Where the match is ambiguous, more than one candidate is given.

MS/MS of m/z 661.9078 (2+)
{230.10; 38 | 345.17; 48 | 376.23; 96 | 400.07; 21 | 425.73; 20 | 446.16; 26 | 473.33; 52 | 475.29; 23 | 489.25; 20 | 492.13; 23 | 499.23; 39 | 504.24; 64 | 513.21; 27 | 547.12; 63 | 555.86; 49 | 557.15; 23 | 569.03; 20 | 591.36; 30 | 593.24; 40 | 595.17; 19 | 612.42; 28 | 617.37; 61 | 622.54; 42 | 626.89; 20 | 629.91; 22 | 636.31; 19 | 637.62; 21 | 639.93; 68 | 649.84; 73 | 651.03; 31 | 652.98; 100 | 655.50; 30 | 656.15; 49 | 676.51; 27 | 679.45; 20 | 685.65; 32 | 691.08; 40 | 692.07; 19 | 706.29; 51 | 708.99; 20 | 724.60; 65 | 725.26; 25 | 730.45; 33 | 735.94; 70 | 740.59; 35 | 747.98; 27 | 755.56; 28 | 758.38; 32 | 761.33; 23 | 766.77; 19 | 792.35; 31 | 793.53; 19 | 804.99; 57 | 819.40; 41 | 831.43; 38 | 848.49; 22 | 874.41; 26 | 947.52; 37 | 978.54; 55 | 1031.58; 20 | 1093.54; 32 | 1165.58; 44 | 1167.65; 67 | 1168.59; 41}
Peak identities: 376.23 y1 +K(tmt), 504.24 y2 +Q, 617.37 y3 +L, 730.45 y4 +I, 831.43 y5 +T, 978.54 y6 +F, 345.17 b1 +(tmt)-D, 492.13 b2 +F, 593.24 b3 +T, 706.29 b4 +I, 819.40 b5 +L, 947.52 b6 +Q, 652.98 prec-H2O(2+)
Proposed peptides:
* (tmt)-DFTILQK(tmt) (0.99)
Elemental formula: C56[13C]8H105N11[15N]2O16 | Error: -0.1 ppm | Matched intensity: 29% | From protein: Outer dense fiber protein 2 (ODF2, Q5BJF6) | Order not shown by the fragments: none

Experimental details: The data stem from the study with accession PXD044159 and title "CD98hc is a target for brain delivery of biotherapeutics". Species: Homo sapiens. The digestion used trypsin. Setup: Orbitrap Fusion, CID. Expect fragment mass errors of up to 0.5 m/z.